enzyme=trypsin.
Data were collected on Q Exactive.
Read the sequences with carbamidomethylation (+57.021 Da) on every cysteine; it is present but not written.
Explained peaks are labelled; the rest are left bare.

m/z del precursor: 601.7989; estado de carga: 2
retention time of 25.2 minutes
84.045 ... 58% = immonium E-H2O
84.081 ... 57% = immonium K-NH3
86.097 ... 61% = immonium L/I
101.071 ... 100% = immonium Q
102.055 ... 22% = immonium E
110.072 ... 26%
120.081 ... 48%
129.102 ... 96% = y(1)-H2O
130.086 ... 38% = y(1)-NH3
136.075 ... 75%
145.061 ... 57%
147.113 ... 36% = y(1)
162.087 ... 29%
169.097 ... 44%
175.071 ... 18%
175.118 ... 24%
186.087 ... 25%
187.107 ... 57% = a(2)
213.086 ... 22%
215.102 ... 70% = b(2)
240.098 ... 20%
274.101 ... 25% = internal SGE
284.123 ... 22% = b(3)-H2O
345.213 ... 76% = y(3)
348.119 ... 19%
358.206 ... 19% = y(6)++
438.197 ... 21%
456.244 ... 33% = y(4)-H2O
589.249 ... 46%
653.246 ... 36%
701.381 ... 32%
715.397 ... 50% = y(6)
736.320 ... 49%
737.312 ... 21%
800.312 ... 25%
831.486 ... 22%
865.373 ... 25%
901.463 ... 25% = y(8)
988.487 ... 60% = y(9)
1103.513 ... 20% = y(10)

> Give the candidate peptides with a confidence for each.
VDSGEIQEPTK
Confidence: 0.99
Competing matches: -

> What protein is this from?
PYM homolog 1, exon junction complex associated factor (PYM1, A0A671U422), residues 179 to 189.

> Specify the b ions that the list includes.
b2.

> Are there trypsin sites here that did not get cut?
No missed cleavages.